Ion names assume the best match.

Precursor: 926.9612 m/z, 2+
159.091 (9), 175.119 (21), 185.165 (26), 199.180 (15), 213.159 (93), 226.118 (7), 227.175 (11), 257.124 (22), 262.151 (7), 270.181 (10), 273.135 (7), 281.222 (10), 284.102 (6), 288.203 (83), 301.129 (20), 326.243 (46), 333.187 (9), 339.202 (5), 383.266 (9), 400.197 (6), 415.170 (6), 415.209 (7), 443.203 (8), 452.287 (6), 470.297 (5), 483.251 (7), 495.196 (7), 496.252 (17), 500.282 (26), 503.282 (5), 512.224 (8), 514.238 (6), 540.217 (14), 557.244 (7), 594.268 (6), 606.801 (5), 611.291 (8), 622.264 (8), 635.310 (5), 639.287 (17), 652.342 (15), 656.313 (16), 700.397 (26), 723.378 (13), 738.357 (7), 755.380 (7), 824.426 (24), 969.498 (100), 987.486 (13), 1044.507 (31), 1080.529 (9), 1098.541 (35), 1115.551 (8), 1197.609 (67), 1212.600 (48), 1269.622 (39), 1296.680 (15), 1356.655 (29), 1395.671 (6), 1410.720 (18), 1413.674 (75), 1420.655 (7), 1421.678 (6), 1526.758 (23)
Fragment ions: y1 (175.12), y2 (288.20), y4 (500.28), y6 (700.40), y9 (969.50), y10 (1098.54), y11 (1197.61), y12 (1296.68), y13 (1410.72), b3 (257.12), b4 (443.20), b5 (557.24), b6 (656.31), b7 (755.38), y4-NH3 (483.25), y10-H2O (1080.53), b5-NH3 (540.22), b6-NH3 (639.29), b7-NH3 (738.36), a4 (415.21), internal NW-CO (273.14), internal NW (301.13), internal WNV (400.20), internal NWN (415.17), internal NWNV (514.24), W immonium (159.09)
Rank 1: AANWNVVEPGDTVPDLR, probability 0.99
Calculated monoisotopic mass: 1851.9115 Da
Mass error: -2.0 ppm
Matched intensity: 46%
Bonds covered: 10 of 16
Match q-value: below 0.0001
Order not fixed by the main ion series: A1-N3, P9-D11, T12-V13, P14-D15
Looks chimeric with: VLIIGSGPAGYTAGVYASR/2 at m/z 926.50, with b2 (213.16), y2 (262.15), b3 (326.24), y3 (333.19), y4 (496.25), y6 (652.34), y7 (723.38), y8 (824.43), y9 (987.49), y10 (1044.51), y11 (1115.55), y12 (1212.60), y13 (1269.62), y14 (1356.66), y15 (1413.67), y16 (1526.76)

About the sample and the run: The study covers Alteromonas macleodii and Ruegeria pomeroyi DSS-3. Experimental condition: strain: DSS-3; material: cells; medium: glucose + acetate. Digestion protease: trypsin. Acquired on Orbitrap Fusion.